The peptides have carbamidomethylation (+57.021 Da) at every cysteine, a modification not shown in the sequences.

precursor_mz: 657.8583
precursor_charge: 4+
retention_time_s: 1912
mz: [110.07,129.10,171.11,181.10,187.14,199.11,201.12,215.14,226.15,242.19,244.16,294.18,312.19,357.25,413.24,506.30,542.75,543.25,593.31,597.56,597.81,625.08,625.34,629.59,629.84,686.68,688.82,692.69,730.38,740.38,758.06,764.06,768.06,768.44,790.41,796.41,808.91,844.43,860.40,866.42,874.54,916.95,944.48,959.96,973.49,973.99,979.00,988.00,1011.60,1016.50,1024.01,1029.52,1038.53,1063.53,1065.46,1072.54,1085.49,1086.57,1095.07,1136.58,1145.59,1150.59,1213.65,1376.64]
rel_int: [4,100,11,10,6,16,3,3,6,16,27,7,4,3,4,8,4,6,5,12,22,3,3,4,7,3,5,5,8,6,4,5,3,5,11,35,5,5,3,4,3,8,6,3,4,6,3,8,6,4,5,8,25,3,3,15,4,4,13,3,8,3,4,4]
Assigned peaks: y2 +PK (244.16) | y3 +L (357.25) | y7 (874.54) | y8 +H (1011.60) | y8^2 (506.30) | y10 +SN[Deamidated] (1213.65) | y12^2 +HE (740.38) | y13^2 +H (808.91) | y14^2 +A (844.43) | y16^2 +SL (944.48) | y17^2 +S (988.00) | y18^2 +T (1038.53) | y18^3 (692.69) | y19^2 +I (1095.07) | y19^3 (730.38) | y20^2 +T (1145.59) | y20^3 (764.06) | y21^3 +P (796.41) | y21^4 (597.56) | y22^4 +K (629.59) | b2 +IK (242.19) | b20^2 (1136.58) | b20^3 (758.06) | y1-H2O (129.10) | y2-H2O (226.15) | y17-H2O^2 (979.00) | y18-H2O^2 (1029.52) | internal PT-CO (171.11) | internal PT-H2O (181.10) | internal TI-CO (187.14) | internal PT (199.11) | internal SL (201.12) | internal TI (215.14) | internal PTI-H2O (294.18) | internal PTI (312.19) | internal PTIT (413.24) | immonium H (110.07) | y21^4 iso1 (597.81) | y22^4 iso1 (629.84)
Proposed peptide: IKPTITSSLAHHESN[Deamidated]HFKELLPK
Confidence: probable
Elemental formula: C119H190N32O35; Precursor mass error: -1.2 ppm; Explained intensity: 78%; Backbone bonds with an ion: 15 of 22; Measured neutral mass: 2627.404 Da

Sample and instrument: The sample analysed here came from Prevotella intermedia ATCC 25611 = DSM 20706. Sample details: strain: ATCC 25611. Digest: trypsin. Instrument | Orbitrap Fusion Lumos.